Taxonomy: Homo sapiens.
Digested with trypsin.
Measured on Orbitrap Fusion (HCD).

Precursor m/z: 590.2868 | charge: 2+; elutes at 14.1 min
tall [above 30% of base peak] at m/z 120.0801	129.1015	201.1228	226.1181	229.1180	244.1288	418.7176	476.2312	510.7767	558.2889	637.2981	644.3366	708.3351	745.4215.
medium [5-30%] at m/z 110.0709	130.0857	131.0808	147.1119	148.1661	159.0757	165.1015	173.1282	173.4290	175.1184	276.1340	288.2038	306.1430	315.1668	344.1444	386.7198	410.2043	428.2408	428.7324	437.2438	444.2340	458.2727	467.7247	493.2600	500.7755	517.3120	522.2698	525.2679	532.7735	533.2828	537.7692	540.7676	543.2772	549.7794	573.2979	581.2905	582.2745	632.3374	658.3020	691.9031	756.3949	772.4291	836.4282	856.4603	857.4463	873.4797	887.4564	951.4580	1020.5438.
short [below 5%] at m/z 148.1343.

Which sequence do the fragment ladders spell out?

The neutral mass calculated from the precursor m/z 590.2868 and charge 2+ is 1178.559 Da.

y-ion ladder, read starting at the C-terminus, from H2O plus a proton (19.018):
y1 175.1184: +156.1006 = R
y2 288.2038: +113.0854 = L/I
y4 522.2698: +234.0660 = a gap (could be C + M, or M(+15.99) + S, in either order)
y5 637.2981: +115.0283 = D
y6 708.3351: +71.0370 = A
y7 836.4282: +128.0931 = K
y8 951.4580: +115.0298 = D
What is left from the last y ion to MH+: 228.11 = a gap (could be D + L/I, or E + V, or M + P, in either order)

Starting from a proton (1.007), the b series reads from the N-terminus:
b2 229.1180: +228.1107 = a gap (could be D + L/I, or E + V, or M + P, in either order)
b3 344.1444: +115.0264 = D
b5 543.2772: +199.1328 = a gap (could be A + K, in either order)
b6 658.3020: +115.0248 = D

Putting the steps together: {228.1107}DKAD{234.0660}LR. This is not a full sequence. Any L could be I.

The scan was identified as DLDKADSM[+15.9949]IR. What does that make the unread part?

The gap of 228.1107 is DL, calculated 228.111.
The gap of 234.0660 is SM[+15.9949], calculated 234.067.
Its calculated mass is 1178.560 Da, and the precursor gives 1178.559.

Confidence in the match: 99%
Peak labels: 175.1184: y1, 201.1228: a2, 229.1180: b2, 288.2038: y2, 315.1668: int(DKA), 344.1444: b3, 386.7198: y7-CH4SO^2, 410.2043: y7-NH3^2, 418.7176: y7^2, 444.2340: y8-CH4SO^2, 458.2727: y4-CH4SO, 476.2312: y8^2, 500.7755: y9-CH4SO^2, 522.2698: y4, 525.2679: b5-H2O, 532.7735: y9^2, 543.2772: b5, 558.2889: p-CH4SO^2, 573.2979: y5-CH4SO, 637.2981: y5, 644.3366: y6-CH4SO, 658.3020: b6, 708.3351: y6, 772.4291: y7-CH4SO, 836.4282: y7, 887.4564: y8-CH4SO, 951.4580: y8